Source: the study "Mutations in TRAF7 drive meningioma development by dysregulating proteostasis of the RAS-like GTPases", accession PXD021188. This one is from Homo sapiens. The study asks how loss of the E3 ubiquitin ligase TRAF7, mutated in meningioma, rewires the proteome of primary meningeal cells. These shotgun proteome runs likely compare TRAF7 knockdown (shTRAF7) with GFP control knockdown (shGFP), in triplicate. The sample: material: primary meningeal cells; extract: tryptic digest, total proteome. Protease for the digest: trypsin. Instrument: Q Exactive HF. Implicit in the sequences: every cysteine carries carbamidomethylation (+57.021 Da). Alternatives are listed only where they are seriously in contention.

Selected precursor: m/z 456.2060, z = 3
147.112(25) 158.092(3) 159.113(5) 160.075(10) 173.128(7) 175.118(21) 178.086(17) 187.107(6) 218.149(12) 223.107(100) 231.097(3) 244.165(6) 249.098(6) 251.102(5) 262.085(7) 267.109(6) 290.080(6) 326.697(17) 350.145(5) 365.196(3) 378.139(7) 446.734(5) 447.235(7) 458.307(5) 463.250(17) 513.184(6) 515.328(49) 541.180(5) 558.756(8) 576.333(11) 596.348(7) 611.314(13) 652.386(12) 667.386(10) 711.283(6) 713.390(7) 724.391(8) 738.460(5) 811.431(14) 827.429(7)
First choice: SYCENHLGSTAK
Confidence: firm, 99%
Could also be: none
Modifications: only the fixed ones; Theoretical neutral mass: 1365.5983 Da; Precursor error: -1.6 ppm; Bonds covered: 7 of 11; Protein: Origin recognition complex subunit 3 (ORC3, Q9UBD5); Protein's organism: Homo sapiens; Residues the ladder does not order: S1-Y2, C3-E4, G8-T10
Explained peaks: 147.112 is y1 | 218.149 is y2 | 223.107 is a2 | 251.102 is b2 | 262.085 is internal-CE-CO | 290.080 is internal-CE | 463.250 is y5 | 541.180 is internal-CENH | 558.756 is y10 2+ | 576.333 is y6 | 713.390 is y7 | 827.429 is y8